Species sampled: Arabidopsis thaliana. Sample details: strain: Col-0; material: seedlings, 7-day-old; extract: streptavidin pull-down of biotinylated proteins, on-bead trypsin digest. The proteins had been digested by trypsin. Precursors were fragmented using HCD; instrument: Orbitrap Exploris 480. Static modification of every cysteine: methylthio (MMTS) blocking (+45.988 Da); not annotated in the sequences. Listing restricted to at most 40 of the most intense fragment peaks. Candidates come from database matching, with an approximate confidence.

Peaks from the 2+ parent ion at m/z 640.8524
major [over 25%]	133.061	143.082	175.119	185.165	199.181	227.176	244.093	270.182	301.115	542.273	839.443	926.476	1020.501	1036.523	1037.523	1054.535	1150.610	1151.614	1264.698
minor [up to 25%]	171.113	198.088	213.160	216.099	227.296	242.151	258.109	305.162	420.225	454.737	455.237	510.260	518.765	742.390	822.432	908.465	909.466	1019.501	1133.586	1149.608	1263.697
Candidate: ILQSPTVGYFR
Est. probability: 0.99
Elemental formula: C60H93N15O16 | Error: -1.7 ppm | Share of listed intensity explained: 46% | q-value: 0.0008 | Precursor neutral mass: 1279.690 Da | Specificity: one end was not made by the enzyme
Peak assignments: 175.12 is y1+, 542.27 is y4+, 742.39 is y6+, 839.44 is y7+, 420.23 is y7++, 926.48 is y8+, 1054.54 is y9+, 227.18 is b2+, 305.16 is y2-NH3+, 908.47 is y8-H2O+, 454.74 is y8-H2O++, 1036.52 is y9-H2O+, 518.77 is y9-H2O++, 1149.61 is y10-H2O+, 199.18 is a2+, 198.09 is internal QS-H2O, 216.10 is internal QS, 242.15 is internal LQ